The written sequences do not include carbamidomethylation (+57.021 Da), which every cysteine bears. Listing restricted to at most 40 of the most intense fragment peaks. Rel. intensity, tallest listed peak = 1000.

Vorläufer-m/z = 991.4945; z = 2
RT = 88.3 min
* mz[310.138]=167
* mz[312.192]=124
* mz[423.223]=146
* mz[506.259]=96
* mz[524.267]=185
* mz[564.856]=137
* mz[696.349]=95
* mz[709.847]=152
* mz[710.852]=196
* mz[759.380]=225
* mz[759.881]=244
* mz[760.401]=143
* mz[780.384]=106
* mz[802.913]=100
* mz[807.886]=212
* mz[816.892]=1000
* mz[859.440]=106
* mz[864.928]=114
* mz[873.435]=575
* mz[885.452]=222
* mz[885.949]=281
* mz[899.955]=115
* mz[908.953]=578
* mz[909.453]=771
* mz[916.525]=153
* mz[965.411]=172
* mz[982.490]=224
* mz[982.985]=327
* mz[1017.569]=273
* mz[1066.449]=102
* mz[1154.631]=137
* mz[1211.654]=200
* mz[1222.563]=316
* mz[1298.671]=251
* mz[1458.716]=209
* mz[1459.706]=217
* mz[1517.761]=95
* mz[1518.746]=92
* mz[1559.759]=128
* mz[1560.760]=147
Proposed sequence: [-17.0265]-QTPLTCSGHTRPVVDLAF 99%
Formula: C87H136N24O27S | Calculated monoisotopic mass: 1980.9727 Da | Error: +0.9 ppm | Backbone bonds with an ion: 15 of 17 | Protein match: Serine-threonine kinase receptor-associated protein (STRAP, Q9Y3F4) | Position in protein: 5-22 | Measured neutral mass: 1980.974 Da
Explained peaks:
916.525 y8
1017.569 y9
1154.631 y10
1211.654 y11
1298.671 y12
1458.716 y13
1559.759 y14
780.384 y14^2
885.452 y16^2
310.138 b3
423.223 b4
524.267 b5
965.411 b9
1222.563 b11
709.847 b13^2
1517.761 b14
759.380 b14^2
816.892 b15^2
873.435 b16^2
908.953 b17^2
506.259 b5-18
807.886 b15-18^2
864.928 b16-17^2
899.955 b17-18^2
982.490 prec-18^2
982.985 prec-17^2
312.192 int(TPL)
759.881 b14^2 isotope
885.949 y16^2 isotope
909.453 b17^2 isotope
1560.760 y14 isotope

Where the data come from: Biological source: Homo sapiens. The sample: strain: NB4; material: cells; medium: RPMI-1640; method: label-free nanoLC-MS/MS, Q Exactive, Top10 HCD. Fragmentation was done with HCD.